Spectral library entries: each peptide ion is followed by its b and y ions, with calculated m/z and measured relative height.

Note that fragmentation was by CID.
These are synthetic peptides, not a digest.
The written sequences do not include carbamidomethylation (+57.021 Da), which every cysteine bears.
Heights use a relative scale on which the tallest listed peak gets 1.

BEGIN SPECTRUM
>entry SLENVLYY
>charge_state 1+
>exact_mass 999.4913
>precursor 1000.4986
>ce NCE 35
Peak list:
913.467 = 0.001 = y7+, 819.425 = 1.000 = b7+, 800.383 = 0.023 = y6+, 671.340 = 0.046 = y5+,
656.361 = 0.407 = b6+, 557.297 = 0.016 = y4+, 543.277 = 0.241 = b5+, 458.229 = 0.005 = y3+,
444.209 = 0.021 = b4+, 345.145 = 0.005 = y2+, 330.166 = 0.006 = b3+
END SPECTRUM

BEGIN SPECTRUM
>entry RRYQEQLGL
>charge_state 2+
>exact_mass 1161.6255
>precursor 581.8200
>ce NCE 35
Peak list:
1031.538 = 0.012 = b8+, 1006.532 = 0.091 = y8+, 974.517 = 0.009 = b7+, 861.433 = 0.022 = b6+,
850.430 = 0.033 = y7+, 733.374 = 0.313 = b5+, 687.367 = 0.019 = y6+, 604.331 = 0.184 = b4+,
559.309 = 0.235 = y5+, 516.273 = 1.000 = b8++, 503.769 = 0.018 = y8++, 487.762 = 0.468 = b7++,
476.273 = 0.105 = b3+, 431.220 = 0.847 = b6++, 430.266 = 0.111 = y4+, 367.191 = 0.697 = b5++,
313.210 = 0.155 = b2+, 302.669 = 0.163 = b4++, 302.207 = 0.163 = y3+, 189.123 = 0.139 = y2+
END SPECTRUM

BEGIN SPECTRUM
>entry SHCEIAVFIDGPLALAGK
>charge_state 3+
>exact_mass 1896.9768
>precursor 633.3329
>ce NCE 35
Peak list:
1229.562 = 0.039 = b11+, 1200.699 = 0.001 = y12+, 1172.541 = 0.011 = b10+, 1101.630 = 0.062 = y11+,
1057.514 = 0.011 = b9+, 954.562 = 0.183 = y10+, 944.429 = 0.326 = b8+, 876.443 = 0.036 = b17++,
847.932 = 0.325 = b16++, 841.478 = 1.000 = y9+, 837.450 = 0.011 = y16++, 812.414 = 0.252 = b15++,
797.361 = 0.429 = b7+, 757.435 = 0.015 = y15++, 755.872 = 0.237 = b14++, 726.451 = 0.698 = y8+,
720.353 = 0.095 = b13++, 698.293 = 0.103 = b6+, 692.914 = 0.015 = y14++, 669.429 = 0.394 = y7+,
663.811 = 0.015 = b12++, 627.255 = 0.045 = b5+, 615.285 = 0.554 = b11++, 600.853 = 0.091 = y12++,
586.774 = 0.796 = b10++, 572.377 = 0.025 = y6+, 551.319 = 0.354 = y11++, 529.260 = 0.913 = b9++,
514.171 = 0.034 = b4+, 477.785 = 0.126 = y10++, 472.718 = 0.527 = b8++, 459.293 = 0.090 = y5+,
421.243 = 0.036 = y9++, 399.184 = 0.088 = b7++, 388.255 = 0.149 = y4+, 385.129 = 0.038 = b3+,
363.729 = 0.035 = y8++, 349.650 = 0.017 = b6++, 335.218 = 0.115 = y7++, 275.171 = 0.123 = y3+,
230.150 = 0.001 = y5++, 225.098 = 0.003 = b2+, 204.134 = 0.062 = y2+, 193.068 = 0.002 = b3++
END SPECTRUM